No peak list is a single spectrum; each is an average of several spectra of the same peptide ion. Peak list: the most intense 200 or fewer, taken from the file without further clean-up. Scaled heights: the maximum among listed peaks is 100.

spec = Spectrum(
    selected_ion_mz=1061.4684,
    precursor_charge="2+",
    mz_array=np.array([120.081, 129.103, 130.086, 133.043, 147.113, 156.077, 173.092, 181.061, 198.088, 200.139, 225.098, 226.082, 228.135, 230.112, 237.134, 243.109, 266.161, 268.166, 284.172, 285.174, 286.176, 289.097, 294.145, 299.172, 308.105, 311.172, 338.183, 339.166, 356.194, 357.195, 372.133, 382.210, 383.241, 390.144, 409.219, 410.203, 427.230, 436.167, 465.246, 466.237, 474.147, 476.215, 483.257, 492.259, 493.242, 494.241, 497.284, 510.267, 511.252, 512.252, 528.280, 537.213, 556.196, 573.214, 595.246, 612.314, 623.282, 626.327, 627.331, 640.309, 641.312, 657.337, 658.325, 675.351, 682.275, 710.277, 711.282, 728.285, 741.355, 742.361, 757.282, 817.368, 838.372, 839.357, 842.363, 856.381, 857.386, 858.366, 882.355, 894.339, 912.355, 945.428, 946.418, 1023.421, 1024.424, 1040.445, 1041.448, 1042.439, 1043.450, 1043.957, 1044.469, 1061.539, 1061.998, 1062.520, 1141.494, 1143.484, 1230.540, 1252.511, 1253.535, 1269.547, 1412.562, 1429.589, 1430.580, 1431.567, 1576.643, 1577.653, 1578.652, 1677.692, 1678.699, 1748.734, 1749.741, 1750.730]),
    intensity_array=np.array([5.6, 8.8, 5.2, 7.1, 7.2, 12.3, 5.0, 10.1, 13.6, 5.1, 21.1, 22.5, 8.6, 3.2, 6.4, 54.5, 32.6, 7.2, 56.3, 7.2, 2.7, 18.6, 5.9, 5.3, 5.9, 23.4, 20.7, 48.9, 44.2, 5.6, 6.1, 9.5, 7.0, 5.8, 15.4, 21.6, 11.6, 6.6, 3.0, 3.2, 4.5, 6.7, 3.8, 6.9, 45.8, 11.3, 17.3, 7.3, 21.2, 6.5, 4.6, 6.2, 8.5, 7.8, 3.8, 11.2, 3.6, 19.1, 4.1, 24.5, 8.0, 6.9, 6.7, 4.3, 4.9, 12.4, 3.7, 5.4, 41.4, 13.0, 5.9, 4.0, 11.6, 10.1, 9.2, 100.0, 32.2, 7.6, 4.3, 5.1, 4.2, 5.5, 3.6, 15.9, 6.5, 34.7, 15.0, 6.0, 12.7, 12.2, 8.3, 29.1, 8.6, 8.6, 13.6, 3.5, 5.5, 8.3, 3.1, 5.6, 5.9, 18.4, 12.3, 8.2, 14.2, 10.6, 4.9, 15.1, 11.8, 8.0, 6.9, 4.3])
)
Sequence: QNLAT[Oxidation]FC[Carbamidomethyl]QTWDDENVHK [very high]
Modifications: oxidation on T5 and carbamidomethylation on C7; Chemical formula: C90H132N26O32S; Explained intensity: 55%; Bond coverage: 10 of 16; Order taken from the database: Q1-N2, T5-W10
Peak labels:
120.081 imm(F)
129.103 y1-H2O
130.086 y1-NH3
133.043 imm(C(cam))
147.113 y1
200.139 internal-NL-CO
225.098 b2-H2O
226.082 b2-NH3
228.135 internal-NL
230.112 internal-QT
237.134 internal-VH
243.109 b2
266.161 y2-H2O
284.172 y2
285.174 y2 13C
286.176 y2 13C2
289.097 internal-C[Carbamidomethyl]Q
299.172 internal-NLA
308.105 internal-FC[Carbamidomethyl]
338.183 b3-H2O
339.166 b3-NH3
356.194 b3
357.195 b3 13C
372.133 internal-C[Carbamidomethyl]QT-H2O
383.241 y3
390.144 internal-C[Carbamidomethyl]QT
409.219 b4-H2O
410.203 b4-NH3
427.230 b4
436.167 internal-FC[Carbamidomethyl]Q
474.147 internal-DDEN
497.284 y4
537.213 internal-FC[Carbamidomethyl]QT
626.327 y5
627.331 y5 13C
741.355 y6
742.361 y6 13C
838.372 y7-H2O
839.357 y7-NH3
856.381 y7
857.386 y7 13C
1677.692 y13-H2O
1678.699 y13-H2O 13C
1748.734 y14-H2O
1749.741 y14-H2O 13C
1750.730 y14-H2O 13C2

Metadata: Sample species: Escherichia coli. The spectra were recorded with HCD fragmentation.